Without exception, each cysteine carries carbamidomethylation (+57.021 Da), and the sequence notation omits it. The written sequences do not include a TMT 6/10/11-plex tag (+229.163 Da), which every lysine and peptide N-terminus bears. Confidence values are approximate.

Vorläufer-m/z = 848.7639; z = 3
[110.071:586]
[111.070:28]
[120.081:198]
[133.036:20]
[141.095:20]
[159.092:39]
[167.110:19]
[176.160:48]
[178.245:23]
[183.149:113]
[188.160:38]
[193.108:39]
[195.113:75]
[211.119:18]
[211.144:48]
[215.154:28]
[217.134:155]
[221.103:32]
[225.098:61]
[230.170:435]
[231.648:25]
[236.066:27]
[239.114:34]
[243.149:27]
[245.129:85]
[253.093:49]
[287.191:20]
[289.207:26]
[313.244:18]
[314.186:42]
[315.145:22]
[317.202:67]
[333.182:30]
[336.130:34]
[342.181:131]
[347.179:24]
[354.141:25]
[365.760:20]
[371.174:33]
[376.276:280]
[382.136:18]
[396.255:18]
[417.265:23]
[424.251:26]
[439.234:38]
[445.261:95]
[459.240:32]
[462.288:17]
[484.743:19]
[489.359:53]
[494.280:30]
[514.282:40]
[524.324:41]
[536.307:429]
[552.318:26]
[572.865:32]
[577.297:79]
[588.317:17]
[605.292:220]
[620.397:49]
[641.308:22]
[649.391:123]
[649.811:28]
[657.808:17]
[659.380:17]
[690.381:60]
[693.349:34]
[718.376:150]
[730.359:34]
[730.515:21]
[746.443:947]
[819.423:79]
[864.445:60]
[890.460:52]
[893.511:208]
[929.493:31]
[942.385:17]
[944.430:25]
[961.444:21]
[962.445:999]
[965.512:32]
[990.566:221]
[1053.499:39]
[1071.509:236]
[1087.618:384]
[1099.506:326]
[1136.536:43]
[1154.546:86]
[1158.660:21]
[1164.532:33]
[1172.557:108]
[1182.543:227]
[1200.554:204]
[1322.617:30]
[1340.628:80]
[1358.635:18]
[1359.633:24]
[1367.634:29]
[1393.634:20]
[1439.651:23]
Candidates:
1) SQCLEDHTWAPPFPICK 99%
Mass error: -0.3 ppm; Share of listed intensity explained: 81%; Backbone bonds with an ion: 15 of 16; Neutral mass: 2543.270 Da; Order not fixed by the main ion series: E5-D6
Matched peaks: 376.276 (y1) | 536.307 (y2) | 649.391 (y3) | 746.443 (y4) | 893.511 (y5) | 990.566 (y6) | 1087.618 (y7) | 1158.660 (y8) | 317.202 (b1) | 445.261 (b2) | 605.292 (b3) | 718.376 (b4) | 962.445 (b6) | 1099.506 (b7) | 1200.554 (b8) | 944.430 (b6-18) | 1182.543 (b8-18) | 1439.651 (b10-18) | 289.207 (a1) | 417.265 (a2) | 577.297 (a3) | 690.381 (a4) | 1071.509 (a7) | 1172.557 (a8) | 183.149 (int PI-28) | 195.113 (int PP) | 211.119 (int HT-28) | 211.144 (int PI) | 217.134 (int PF-28) | 221.103 (int HT-18) | 225.098 (int DH-28) | 239.114 (int HT) | 245.129 (int PF) | 253.093 (int DH) | 336.130 (int DHT-18) | 342.181 (int PPF) | 354.141 (int DHT) | 371.174 (int PIC) | 382.136 (int EDH) | 439.234 (int PPFP) | 552.318 (int PPFPI) | 110.071 (imm(H)) | 120.081 (imm(F)) | 159.092 (imm(W)) | 230.170 (cleaved tag)

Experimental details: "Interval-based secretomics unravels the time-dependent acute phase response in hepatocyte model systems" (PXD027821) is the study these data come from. Species of origin: Homo sapiens. Experimental condition: material: secretome (cell culture supernatant). Cleavage enzyme: trypsin. Mass spectrometer used: Q Exactive.